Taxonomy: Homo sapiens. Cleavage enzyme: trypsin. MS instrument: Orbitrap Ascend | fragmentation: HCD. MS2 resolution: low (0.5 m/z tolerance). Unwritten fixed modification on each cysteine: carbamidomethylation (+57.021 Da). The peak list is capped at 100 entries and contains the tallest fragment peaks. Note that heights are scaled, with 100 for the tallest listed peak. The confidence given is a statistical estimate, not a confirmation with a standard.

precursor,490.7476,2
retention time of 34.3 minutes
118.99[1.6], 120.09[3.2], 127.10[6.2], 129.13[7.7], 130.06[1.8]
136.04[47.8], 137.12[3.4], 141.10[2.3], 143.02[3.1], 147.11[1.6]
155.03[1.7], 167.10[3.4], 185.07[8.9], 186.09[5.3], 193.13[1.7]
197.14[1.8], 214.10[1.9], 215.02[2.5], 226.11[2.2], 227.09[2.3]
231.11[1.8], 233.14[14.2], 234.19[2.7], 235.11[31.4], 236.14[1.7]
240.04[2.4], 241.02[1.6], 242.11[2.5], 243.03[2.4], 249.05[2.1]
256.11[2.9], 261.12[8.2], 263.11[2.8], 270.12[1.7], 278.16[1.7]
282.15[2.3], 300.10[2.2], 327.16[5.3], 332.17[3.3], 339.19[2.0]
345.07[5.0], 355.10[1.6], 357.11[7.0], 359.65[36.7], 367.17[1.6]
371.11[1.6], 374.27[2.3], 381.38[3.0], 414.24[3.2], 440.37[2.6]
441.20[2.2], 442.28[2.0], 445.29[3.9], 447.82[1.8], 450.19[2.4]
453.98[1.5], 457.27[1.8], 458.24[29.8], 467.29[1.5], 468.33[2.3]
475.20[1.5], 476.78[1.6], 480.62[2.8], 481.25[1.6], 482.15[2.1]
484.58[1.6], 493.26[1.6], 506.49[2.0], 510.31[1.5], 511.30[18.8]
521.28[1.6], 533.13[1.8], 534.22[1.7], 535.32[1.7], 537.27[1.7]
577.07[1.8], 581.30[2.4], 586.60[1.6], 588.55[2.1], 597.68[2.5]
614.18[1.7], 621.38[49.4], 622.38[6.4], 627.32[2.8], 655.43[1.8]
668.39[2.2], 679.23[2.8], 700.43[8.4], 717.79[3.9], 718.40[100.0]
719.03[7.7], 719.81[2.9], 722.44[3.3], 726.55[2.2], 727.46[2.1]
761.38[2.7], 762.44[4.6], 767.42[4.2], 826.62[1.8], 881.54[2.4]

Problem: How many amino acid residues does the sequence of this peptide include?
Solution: 7 residues in total.

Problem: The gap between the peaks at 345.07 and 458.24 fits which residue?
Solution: Gap of 113.17 observed, consistent with residue mass 113.08 for leucine or isoleucine (L/I).

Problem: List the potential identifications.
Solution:
#1 VYPYLCR[+10.0083]	near certain, 99%

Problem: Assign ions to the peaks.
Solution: y1 (185.07), y2 (345.07), y3 (458.24), y4 (621.38), y5 (718.40), y5^2+ (359.65), y6 (881.54), b2 (263.11), y1-H2O (167.10), y2-H2O (327.16), y5-H2O (700.43), a2 (235.11), a3 (332.17), imm(Y) (136.04), y4 13C (622.38)